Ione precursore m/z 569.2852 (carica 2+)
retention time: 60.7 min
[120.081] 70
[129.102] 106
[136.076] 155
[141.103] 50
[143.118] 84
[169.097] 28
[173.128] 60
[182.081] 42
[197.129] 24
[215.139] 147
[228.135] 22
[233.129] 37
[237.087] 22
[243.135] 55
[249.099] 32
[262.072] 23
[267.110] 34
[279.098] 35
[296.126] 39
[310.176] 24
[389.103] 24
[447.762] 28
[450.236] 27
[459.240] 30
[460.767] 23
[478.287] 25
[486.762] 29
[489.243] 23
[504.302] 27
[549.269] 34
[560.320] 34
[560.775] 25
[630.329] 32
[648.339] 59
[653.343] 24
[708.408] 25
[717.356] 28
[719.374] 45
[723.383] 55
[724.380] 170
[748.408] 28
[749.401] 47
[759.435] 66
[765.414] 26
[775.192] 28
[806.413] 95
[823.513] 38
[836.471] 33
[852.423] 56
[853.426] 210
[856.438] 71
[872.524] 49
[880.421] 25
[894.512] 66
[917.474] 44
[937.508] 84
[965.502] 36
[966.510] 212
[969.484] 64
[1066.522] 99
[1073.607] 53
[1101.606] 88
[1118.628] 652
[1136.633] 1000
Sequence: APYSAVEKAMA
Est. probability: 99%
Lower-ranked matches: none
Formula: C50H80N12O16S; Theoretical neutral mass: 1136.5536 Da; Intensity explained: 16%; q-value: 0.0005; Protein: Lysine-specific demethylase 5B (KDM5B, Q9UGL1); Protein's organism: Homo sapiens; Measured neutral mass: 1136.556 Da
Assigned peaks: y5+ 549.269, y6+ 648.339, y7+ 719.374, y8+ 806.413, y9+ 969.484, y10+ 1066.522, b2+ 169.097, b9+ 917.474, b9++ 459.240, y6-H2O+ 630.329, b9-H2O++ 450.236, a2+ 141.103, precursor-NH3++ 560.775, Imm-Y 136.076

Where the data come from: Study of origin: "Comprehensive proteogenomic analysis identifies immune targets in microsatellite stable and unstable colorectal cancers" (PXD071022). The sample under study is from Homo sapiens. Sample conditions: material: primary tumor tissue (colon); clinical group: colorectal adenocarcinoma; extract: HLA class I peptides (W6/32 immunoprecipitation). The spectra come from peptides that were not subjected to protease digestion. Mass spectrometer: Orbitrap Ascend.